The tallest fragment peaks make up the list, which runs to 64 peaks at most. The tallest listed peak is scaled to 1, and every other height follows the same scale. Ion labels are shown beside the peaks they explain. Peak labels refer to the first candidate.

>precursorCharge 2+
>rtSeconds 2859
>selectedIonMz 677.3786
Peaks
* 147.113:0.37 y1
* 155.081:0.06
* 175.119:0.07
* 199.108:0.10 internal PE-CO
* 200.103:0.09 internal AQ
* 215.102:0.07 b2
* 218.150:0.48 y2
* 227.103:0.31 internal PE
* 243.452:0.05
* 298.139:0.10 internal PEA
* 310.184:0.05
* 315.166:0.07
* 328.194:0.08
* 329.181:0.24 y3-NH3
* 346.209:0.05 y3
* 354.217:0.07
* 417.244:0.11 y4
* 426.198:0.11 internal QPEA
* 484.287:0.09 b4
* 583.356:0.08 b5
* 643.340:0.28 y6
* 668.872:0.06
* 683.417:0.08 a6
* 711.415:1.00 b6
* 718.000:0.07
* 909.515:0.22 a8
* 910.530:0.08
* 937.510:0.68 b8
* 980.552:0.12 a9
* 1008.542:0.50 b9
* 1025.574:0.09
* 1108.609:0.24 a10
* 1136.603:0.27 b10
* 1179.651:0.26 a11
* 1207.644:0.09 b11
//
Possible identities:
#1 [+42.0106]-ATLRVQPEAQAK (prob. 0.99)
Modifications: acetylation on the N-terminus
Share of listed intensity explained: 89%
Cleavages seen: 8 of 11
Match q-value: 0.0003
Precursor neutral mass: 1352.743 Da
Order not fixed by the main ion series: A1-T2, L3-R4, P7-E8

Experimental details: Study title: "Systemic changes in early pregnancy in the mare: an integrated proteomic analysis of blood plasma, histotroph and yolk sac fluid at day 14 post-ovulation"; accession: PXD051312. Taxonomy: Equus caballus. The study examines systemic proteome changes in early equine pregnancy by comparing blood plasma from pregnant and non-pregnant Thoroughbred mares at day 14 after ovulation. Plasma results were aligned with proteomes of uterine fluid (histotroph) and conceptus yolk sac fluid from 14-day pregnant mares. Enzymatic digestion was performed using trypsin. Method used for fragmentation: HCD.